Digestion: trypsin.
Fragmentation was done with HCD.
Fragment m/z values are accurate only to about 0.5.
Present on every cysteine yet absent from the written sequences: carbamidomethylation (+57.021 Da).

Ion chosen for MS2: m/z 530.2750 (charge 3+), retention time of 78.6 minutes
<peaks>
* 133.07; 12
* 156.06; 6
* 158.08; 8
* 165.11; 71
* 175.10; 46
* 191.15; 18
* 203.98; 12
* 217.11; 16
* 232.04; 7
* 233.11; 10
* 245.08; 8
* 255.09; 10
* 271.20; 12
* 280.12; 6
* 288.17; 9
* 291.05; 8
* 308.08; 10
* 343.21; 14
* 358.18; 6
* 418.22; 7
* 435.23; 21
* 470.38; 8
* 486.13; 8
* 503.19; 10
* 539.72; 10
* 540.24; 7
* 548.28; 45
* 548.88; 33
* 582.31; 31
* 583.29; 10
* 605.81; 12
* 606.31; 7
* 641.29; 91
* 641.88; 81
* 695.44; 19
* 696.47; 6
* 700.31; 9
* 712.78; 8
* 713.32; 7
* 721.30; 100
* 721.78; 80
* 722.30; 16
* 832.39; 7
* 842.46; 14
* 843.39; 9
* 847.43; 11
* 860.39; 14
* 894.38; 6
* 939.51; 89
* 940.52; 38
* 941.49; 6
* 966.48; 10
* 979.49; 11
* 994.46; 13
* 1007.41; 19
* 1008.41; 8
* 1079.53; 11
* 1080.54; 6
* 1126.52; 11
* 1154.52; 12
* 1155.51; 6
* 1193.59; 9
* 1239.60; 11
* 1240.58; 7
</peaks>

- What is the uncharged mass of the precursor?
  With 1.00728 as the proton mass, (m/z − 1.00728) × 3 = 1587.803 Da.

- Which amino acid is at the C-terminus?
  R, arginine.

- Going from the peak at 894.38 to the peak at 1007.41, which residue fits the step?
  Taking the difference yields 113.03, in agreement with leucine or isoleucine (L/I), residue mass 113.08.

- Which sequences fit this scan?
  FCADRPFLFFIR
Est. probability: 99%

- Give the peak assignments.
  158.08 → y1-NH3
175.10 → y1
271.20 → y2-NH3
280.12 → a2
288.17 → y2
308.08 → b2
418.22 → y3-NH3
435.23 → y3
470.38 → y7++
548.28 → y8++
582.31 → y4
583.29 → y4 isotope
605.81 → y9++
641.29 → y10++
695.44 → y5
696.47 → y5 isotope
721.30 → y11++
842.46 → y6
843.39 → y6 isotope
894.38 → b7
939.51 → y7
940.52 → y7 isotope
1007.41 → b8
1008.41 → b8 isotope
1154.52 → b9
1155.51 → b9 isotope
1193.59 → y9-NH3

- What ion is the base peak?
  m/z 721.30 = y11++; the last 11 residues (CADRPFLFFIR), charge 2+.

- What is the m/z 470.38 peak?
  m/z 470.38 is y7++: the last 7 residues (PFLFFIR), charge 2+.

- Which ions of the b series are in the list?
  b2, b7, b8 and b9.